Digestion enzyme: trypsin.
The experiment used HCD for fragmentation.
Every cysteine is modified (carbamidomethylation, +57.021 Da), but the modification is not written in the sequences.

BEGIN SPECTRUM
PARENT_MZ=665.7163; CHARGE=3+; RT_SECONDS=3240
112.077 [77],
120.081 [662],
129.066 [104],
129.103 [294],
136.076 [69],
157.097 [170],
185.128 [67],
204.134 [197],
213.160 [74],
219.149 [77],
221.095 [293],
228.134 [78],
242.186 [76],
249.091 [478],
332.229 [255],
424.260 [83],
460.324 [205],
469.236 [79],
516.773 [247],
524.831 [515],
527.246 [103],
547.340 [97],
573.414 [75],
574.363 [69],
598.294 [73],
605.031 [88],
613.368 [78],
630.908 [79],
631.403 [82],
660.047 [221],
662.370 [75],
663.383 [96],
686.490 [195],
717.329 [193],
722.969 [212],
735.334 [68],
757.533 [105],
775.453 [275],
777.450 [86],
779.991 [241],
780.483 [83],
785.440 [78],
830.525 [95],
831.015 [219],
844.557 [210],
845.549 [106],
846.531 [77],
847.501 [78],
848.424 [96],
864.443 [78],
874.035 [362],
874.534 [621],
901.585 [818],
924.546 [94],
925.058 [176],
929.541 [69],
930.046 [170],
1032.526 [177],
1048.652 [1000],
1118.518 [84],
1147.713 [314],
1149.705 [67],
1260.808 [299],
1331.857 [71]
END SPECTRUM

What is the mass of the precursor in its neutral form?
In daltons, 1994.127, from (m/z − 1.00728) × 3.

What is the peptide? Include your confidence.
M[Oxidation]TSTNLALVFGSALLKKGK
Posterior probability: 0.99
Also possible: none in contention

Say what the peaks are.
imm. F at 120.081 | y1-18 at 129.103 | internal LA at 185.128 | y2 at 204.134 | internal LV at 213.160 | a2 at 221.095 | internal NL at 228.134 | internal LK at 242.186 | b2 at 249.091 | y3 at 332.229 | y4 at 460.324 | y10^2 at 524.831 | y5 at 573.414 | y11^2 at 574.363 | y12^2 at 630.908 | precursor-17^3 at 660.047 | y6 at 686.490 | b7-18 at 717.329 | y14^2 at 722.969 | b7 at 735.334 | y7 at 757.533 | y15^2 at 779.991 | y16^2 at 830.525 | y8 at 844.557 | b8 at 848.424 | y17^2 at 874.035 | y17^2+i at 874.534 | y9 at 901.585 | y18^2 at 924.546 | y10 at 1048.652 | y11 at 1147.713 | y12 at 1260.808 | y13 at 1331.857

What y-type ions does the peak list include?
y2, y3, y4, y5, y6, y7, y8, y9, y10, y11, y12, y13, y14, y15, y16, y17 and y18.

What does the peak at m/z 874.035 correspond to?
What appears at m/z 874.035 is y17^2, namely the last 17 residues (STNLALVFGSALLKKGK), charge 2+.